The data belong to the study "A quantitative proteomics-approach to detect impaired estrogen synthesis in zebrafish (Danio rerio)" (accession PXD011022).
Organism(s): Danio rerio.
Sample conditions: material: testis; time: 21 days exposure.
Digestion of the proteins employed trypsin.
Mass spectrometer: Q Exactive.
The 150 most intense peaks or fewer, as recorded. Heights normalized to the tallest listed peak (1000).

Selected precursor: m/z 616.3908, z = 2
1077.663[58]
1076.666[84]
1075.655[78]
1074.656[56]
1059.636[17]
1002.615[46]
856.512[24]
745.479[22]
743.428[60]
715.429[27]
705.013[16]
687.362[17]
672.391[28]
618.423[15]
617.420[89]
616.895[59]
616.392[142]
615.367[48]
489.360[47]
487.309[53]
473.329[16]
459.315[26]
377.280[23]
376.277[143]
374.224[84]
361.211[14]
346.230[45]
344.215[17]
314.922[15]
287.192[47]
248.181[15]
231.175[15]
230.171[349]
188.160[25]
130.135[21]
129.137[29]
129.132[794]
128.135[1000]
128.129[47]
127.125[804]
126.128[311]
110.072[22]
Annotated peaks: 376.277 (y1+ +K[+229.1629]) | 489.360 (y2+ +L) | 745.479 (y5+ +QGA) | 287.192 (b1+ +[+229.1629]-G) | 374.224 (b2+ +S) | 487.309 (b3+ +L) | 672.391 (b5+ +QG) | 743.428 (b6+ +A) | 856.512 (b7+ +L) | 346.230 (a2+) | 459.315 (a3+) | 715.429 (a6+) | 616.392 (precursor++) | 230.171 (tag ion) | 126.128 (reporter) | 127.125 (reporter) | 128.129 (reporter) | 128.135 (reporter) | 129.132 (reporter) | 129.137 (reporter) | 130.135 (reporter) | 231.175 (tag ion iso1) | 377.280 (y1+ iso1) | 616.895 (precursor++ iso1)
Leading candidate: [+229.1629]-GSLQGALK[+229.1629], very high
PTMs: a TMT 6/10/11-plex tag on the N-terminus and a TMT 6/10/11-plex tag on K8
Monoisotopic mass: 1230.7702 Da
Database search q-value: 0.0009
From protein: Piwi-like protein 1 (piwil1, Q8UVX0)
Protein positions: 674-681
Residues whose order the peaks leave open: Q4-G5